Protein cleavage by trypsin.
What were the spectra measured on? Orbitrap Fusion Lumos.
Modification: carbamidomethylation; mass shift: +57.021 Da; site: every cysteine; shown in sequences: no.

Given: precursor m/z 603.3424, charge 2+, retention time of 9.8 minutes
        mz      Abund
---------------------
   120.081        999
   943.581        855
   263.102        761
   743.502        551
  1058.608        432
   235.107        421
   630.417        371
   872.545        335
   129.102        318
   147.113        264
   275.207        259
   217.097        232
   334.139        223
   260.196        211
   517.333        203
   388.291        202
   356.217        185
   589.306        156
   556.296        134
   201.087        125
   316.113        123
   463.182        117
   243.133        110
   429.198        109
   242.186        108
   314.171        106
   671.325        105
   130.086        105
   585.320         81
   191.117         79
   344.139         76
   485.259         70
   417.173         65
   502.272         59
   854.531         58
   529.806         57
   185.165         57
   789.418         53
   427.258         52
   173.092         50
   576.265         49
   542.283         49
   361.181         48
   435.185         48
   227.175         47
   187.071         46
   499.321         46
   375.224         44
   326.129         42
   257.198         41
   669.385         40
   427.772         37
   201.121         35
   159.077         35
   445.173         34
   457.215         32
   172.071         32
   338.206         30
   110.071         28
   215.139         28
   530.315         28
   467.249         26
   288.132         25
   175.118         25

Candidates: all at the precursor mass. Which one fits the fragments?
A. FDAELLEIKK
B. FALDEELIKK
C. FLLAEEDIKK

Option A.

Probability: 0.99
Peak annotations:
- 120.081: imm. F
- 129.102: y1-H2O
- 130.086: y1-NH3
- 147.113: y1
- 159.077: internal DA-CO
- 173.092: internal AE-CO
- 187.071: internal DA
- 201.087: internal AE
- 215.139: internal EL-CO
- 227.175: internal LL
- 235.107: a2
- 242.186: internal IK
- 243.133: internal EL
- 257.198: y2-H2O
- 263.102: b2
- 275.207: y2
- 314.171: internal AEL
- 316.113: internal DAE
- 334.139: b3
- 338.206: internal ELL-H2O
- 356.217: internal ELL
- 388.291: y3
- 427.772: y7-H2O²⁺
- 429.198: internal DAEL
- 435.185: a4
- 445.173: b4-H2O
- 463.182: b4
- 485.259: internal ELLE
- 499.321: y4-H2O
- 517.333: y4
- 529.806: y9²⁺
- 576.265: b5
- 630.417: y5
- 743.502: y6
- 854.531: y7-H2O
- 872.545: y7
- 943.581: y8
- 1058.608: y9